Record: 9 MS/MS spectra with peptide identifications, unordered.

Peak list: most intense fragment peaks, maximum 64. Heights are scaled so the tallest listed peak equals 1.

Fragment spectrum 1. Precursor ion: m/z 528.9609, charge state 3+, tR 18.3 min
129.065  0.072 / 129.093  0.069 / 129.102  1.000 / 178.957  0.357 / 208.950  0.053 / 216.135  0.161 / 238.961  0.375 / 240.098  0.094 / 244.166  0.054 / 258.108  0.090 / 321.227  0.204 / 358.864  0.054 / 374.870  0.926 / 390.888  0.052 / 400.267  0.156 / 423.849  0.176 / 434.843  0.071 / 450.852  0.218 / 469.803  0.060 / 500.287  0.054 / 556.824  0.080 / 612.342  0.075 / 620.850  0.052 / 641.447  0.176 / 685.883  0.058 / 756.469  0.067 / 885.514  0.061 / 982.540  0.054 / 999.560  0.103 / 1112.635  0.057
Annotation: 129.10 y1-H2O | 216.14 b2 | 244.17 y2 | 321.23 y5^2 | 400.27 y3 | 500.29 y8^2 | 556.82 y9^2 | 612.34 y10-NH3^2 | 620.85 y10^2 | 641.45 y5 | 756.47 y6 | 885.51 y7 | 982.54 y8-NH3 | 999.56 y8 | 1112.64 y9
Likeliest peptide: SKEQINEDIKRPK
P(correct): 99%
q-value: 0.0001

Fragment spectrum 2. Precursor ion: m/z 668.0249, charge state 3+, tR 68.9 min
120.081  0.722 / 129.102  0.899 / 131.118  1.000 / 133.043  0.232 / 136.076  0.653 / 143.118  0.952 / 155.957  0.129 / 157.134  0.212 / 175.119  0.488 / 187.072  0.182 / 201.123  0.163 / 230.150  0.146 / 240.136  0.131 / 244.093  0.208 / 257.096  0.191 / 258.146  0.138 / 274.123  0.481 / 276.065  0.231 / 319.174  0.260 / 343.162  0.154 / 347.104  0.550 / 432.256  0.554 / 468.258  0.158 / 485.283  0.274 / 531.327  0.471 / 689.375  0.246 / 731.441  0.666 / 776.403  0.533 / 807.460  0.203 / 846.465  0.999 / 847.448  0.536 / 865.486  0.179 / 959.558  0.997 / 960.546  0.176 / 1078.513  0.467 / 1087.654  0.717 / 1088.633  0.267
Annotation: 133.04 C(cam) immonium | 175.12 y1 | 240.14 int LGS-H2O | 258.15 int LGS | 274.12 b2 | 319.17 y3 | 343.16 int VEN | 347.10 int C[Carbamidomethyl]DA | 432.26 y4 | 531.33 y5 | 731.44 y7 | 807.46 y15^2 | 846.47 y8 | 959.56 y9 | 1087.65 y10
Likeliest peptide: LC[Carbamidomethyl]DAVENLKLDSIVLGSR
P(correct): 99%
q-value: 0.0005

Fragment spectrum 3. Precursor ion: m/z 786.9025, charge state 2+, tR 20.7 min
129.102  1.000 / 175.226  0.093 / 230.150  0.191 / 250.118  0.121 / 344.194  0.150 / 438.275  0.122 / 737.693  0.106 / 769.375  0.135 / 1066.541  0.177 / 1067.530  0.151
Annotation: 129.10 y1-H2O | 230.15 b2 | 344.19 b3 | 438.28 y3 | 769.38 y6 | 1066.54 y9
Likeliest peptide: TKNYPTVSEDYKK
P(correct): 90%
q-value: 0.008

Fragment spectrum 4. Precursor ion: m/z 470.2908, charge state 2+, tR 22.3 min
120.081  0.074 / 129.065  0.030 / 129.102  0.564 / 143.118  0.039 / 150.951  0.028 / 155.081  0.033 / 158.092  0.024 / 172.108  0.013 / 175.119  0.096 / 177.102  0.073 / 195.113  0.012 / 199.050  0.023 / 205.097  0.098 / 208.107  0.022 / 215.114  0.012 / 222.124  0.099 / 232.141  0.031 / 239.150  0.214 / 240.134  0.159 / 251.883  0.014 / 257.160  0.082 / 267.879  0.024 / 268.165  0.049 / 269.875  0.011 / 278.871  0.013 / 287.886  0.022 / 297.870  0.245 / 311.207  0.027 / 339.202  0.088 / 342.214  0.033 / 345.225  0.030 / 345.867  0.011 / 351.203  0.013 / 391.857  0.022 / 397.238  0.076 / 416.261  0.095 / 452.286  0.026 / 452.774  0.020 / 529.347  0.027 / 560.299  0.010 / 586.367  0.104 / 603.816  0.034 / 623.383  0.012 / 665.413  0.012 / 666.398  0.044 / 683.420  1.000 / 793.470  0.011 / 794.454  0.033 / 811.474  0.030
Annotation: 155.08 int PG | 158.09 y1-NH3 | 175.12 y1 | 215.11 y2-NH3 | 232.14 y2 | 239.15 b2-H2O | 240.13 b2-NH3 | 257.16 b2 | 268.17 int PGI | 339.20 int PGIA | 342.21 y7^2 | 345.23 y3 | 416.26 y4 | 452.29 int PGIAI | 529.35 y5 | 586.37 y6 | 666.40 y7-NH3 | 683.42 y7 | 794.45 y8-NH3 | 811.47 y8
Likeliest peptide: KQPGIAIGR
P(correct): 99%
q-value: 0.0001

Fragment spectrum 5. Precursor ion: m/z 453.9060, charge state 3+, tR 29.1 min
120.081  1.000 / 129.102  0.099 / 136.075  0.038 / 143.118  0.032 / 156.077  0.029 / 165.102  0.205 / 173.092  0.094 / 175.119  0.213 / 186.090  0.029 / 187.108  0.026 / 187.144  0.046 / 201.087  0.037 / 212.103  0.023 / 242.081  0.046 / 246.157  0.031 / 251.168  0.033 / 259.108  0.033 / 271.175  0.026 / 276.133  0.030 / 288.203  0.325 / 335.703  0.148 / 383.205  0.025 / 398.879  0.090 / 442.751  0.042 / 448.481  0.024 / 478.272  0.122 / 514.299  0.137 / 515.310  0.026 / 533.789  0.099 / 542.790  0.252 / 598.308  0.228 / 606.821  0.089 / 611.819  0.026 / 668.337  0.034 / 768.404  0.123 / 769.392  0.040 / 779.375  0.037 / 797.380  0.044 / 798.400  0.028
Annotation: 120.08 F immonium | 173.09 int EA-CO | 175.12 y1 | 201.09 int EA | 259.11 b2-NH3 | 271.18 y2-NH3 | 276.13 b2 | 288.20 y2 | 335.70 y5^2 | 383.21 int RPE | 442.75 y7^2 | 478.27 y8^2 | 514.30 y4 | 533.79 y9-H2O^2 | 542.79 y9^2 | 598.31 y10-NH3^2 | 606.82 y10^2 | 768.40 y6-NH3
Likeliest peptide: FQEAVDRPEIR
P(correct): 99%
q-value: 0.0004

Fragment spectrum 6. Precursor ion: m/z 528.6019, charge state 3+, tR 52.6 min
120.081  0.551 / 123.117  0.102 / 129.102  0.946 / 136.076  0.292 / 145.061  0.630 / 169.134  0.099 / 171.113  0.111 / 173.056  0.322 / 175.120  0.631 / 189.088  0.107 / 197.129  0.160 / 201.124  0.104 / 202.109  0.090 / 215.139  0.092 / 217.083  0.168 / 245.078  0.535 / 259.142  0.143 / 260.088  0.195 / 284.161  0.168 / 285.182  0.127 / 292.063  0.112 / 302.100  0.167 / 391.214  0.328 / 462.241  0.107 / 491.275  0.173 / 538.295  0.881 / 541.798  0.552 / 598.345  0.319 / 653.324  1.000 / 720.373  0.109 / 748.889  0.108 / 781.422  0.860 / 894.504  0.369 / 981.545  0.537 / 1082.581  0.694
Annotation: 136.08 Y immonium | 145.06 b2 | 173.06 int GD | 175.12 y1 | 189.09 int TS | 197.13 int LT-H2O | 201.12 int SL | 215.14 int LT | 217.08 int DE-CO | 245.08 int DE | 259.14 y2-NH3 | 260.09 b3 | 302.10 int GDE | 391.21 y6^2 | 491.28 y8^2 | 538.30 y4 | 541.80 y9^2 | 598.35 y10^2 | 653.32 y5 | 720.37 y12^2 | 748.89 y13^2 | 781.42 y6 | 894.50 y7 | 981.55 y8 | 1082.58 y9
Likeliest peptide: SGDELTSLKDYVTR
P(correct): 99%
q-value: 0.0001

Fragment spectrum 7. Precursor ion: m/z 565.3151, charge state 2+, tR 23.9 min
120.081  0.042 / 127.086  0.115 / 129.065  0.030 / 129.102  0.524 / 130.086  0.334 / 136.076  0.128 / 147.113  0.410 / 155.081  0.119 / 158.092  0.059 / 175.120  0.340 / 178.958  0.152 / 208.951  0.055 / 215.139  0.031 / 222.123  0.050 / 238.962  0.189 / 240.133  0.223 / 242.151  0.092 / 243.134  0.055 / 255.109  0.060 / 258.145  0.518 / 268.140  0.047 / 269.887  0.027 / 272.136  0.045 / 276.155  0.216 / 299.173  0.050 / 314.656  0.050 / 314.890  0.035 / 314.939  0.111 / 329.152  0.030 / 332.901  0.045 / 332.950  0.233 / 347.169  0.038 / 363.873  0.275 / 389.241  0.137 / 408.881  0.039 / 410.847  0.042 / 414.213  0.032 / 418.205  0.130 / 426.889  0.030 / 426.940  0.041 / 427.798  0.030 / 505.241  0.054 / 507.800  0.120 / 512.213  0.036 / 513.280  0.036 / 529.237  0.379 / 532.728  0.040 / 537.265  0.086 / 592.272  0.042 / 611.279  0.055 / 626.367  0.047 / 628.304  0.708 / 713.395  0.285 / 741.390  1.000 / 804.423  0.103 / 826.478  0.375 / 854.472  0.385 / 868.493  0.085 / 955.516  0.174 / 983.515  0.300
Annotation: 129.10 y1-H2O | 130.09 y1-NH3 | 147.11 y1 | 215.14 int IE-CO | 243.13 int IE | 255.11 b2-NH3 | 258.15 y2-H2O | 272.14 b2 | 276.16 y2 | 314.66 b5^2 | 389.24 y3 | 414.21 int RQE | 507.80 y8^2 | 512.21 b4-NH3 | 513.28 int RQEV | 529.24 b4 | 611.28 b5-NH3 | 628.30 b5 | 713.40 a6 | 741.39 b6 | 826.48 a7 | 854.47 b7 | 955.52 a8 | 983.52 b8
Likeliest peptide: DRQEVIIEK
P(correct): 99%
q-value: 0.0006

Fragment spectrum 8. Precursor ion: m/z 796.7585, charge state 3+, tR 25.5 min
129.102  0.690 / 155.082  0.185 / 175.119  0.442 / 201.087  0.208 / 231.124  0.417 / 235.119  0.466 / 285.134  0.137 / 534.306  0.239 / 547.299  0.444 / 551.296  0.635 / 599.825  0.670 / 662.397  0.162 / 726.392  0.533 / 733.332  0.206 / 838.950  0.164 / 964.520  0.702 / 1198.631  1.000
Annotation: 155.08 int GP | 175.12 y1 | 201.09 b2 | 235.12 int PH | 285.13 int HF | 534.31 y4 | 547.30 b5-H2O | 551.30 y9^2 | 599.83 y10^2 | 662.40 y5 | 726.39 y13^2 | 838.95 y16^2 | 964.52 y8 | 1198.63 y10
Likeliest peptide: EAVKHFGPAPGVPHSNTKPYVR
P(correct): 90%
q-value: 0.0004

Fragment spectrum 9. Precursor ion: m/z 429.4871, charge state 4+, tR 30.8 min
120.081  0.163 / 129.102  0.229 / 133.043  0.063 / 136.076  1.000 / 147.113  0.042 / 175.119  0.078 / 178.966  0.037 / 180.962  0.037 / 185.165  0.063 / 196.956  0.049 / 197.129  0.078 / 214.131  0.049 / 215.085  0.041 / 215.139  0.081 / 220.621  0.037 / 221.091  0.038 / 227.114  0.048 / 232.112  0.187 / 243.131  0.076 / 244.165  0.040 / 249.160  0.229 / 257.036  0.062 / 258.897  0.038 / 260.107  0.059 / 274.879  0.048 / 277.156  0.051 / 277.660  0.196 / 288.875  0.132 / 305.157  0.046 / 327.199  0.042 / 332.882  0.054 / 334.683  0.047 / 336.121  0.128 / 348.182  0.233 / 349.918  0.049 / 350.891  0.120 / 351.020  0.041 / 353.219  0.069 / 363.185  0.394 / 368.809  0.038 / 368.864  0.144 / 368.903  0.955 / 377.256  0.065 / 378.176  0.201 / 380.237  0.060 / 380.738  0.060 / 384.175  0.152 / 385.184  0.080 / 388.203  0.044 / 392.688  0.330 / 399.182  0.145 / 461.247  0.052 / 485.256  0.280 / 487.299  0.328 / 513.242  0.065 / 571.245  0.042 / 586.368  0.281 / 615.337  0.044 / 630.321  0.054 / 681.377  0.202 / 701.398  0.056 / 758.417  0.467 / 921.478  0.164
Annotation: 129.10 y1-H2O | 133.04 a1 | 136.08 Y immonium | 147.11 y1 | 232.11 a2 | 243.13 b4^2 | 244.17 y2 | 260.11 b2 | 336.12 int YGD | 388.20 b3 | 461.25 y8^2 | 485.26 b4 | 487.30 y4 | 586.37 y5 | 681.38 b6 | 701.40 y6 | 758.42 y7 | 921.48 y8
Likeliest peptide: C[Carbamidomethyl]VKPPVIYGDVSRPK
P(correct): 99%
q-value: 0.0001

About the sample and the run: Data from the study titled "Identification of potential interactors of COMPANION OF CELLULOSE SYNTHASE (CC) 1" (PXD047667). The sample analysed here came from Arabidopsis thaliana. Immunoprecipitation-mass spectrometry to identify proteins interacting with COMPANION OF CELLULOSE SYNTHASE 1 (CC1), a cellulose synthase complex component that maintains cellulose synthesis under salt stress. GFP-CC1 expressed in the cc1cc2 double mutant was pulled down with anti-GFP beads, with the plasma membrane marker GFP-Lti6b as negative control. Sample conditions: material: seedlings; time: 10 days growth; medium: liquid half-strength Murashige and Skoog with 1% sucrose; extract: microsomal fraction, anti-GFP immunoprecipitation. Enzyme: trypsin. Spectra were acquired by HCD fragmentation; the instrument was Q Exactive HF.